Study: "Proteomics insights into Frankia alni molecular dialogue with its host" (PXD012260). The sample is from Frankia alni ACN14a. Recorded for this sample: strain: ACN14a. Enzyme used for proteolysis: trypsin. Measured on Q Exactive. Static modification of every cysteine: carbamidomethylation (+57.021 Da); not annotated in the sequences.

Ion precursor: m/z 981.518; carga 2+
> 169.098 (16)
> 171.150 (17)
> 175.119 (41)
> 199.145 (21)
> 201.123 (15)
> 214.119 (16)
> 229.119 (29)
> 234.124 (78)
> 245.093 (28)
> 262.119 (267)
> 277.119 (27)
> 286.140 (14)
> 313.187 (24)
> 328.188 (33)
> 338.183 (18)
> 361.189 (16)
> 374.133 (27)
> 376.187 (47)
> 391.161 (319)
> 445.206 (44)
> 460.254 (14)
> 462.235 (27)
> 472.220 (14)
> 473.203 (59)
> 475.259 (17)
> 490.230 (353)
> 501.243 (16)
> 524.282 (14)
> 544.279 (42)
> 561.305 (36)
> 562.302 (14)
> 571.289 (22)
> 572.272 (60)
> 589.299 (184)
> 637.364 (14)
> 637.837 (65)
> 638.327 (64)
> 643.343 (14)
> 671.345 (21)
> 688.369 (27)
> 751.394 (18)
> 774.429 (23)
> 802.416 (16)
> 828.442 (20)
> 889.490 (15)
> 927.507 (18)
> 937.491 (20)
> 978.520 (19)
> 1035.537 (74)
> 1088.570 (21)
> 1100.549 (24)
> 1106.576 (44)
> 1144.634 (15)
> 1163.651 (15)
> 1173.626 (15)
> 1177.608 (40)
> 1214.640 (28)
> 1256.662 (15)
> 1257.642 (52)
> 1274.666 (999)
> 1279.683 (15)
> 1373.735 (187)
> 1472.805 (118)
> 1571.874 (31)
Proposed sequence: NFEVVVPAAGGGLIHYYR
ID confidence: 99%
Mods: none
Chemical formula: C92H136N24O24
Theoretical neutral mass: 1961.0159 Da
Intensity explained: 86%
Backbone bonds with an ion: 13 of 17
Source protein: PLL-like beta propeller domain-containing protein (FRAAL2217, Q0RNM0)
Residues: 658-675
Organism: Frankia alni
Precursor neutral mass: 1961.021 Da
Peaks accounted for: 175.119 [y1+], 338.183 [y2+], 501.243 [y3+], 751.394 [y5+], 978.520 [y8+], 1035.537 [y9+], 1106.576 [y10+], 1177.608 [y11+], 1274.666 [y12+], 637.837 [y12++], 1373.735 [y13+], 1472.805 [y14+], 1571.874 [y15+], 262.119 [b2+], 391.161 [b3+], 490.230 [b4+], 589.299 [b5+], 688.369 [b6+], 1257.642 [y12-NH3+], 245.093 [b2-NH3+], 374.133 [b3-NH3+], 472.220 [b4-H2O+], 473.203 [b4-NH3+], 571.289 [b5-H2O+], 572.272 [b5-NH3+], 671.345 [b6-NH3+], 234.124 [a2+], 462.235 [a4+], 561.305 [a5+], 169.098 [internal-PA], 171.150 [internal-VV-CO], 199.145 [internal-VV], 201.123 [internal-EV-CO], 229.119 [internal-EV], 277.119 [internal-FE], 328.188 [internal-EVV], 376.187 [internal-FEV], 475.259 [internal-FEVV]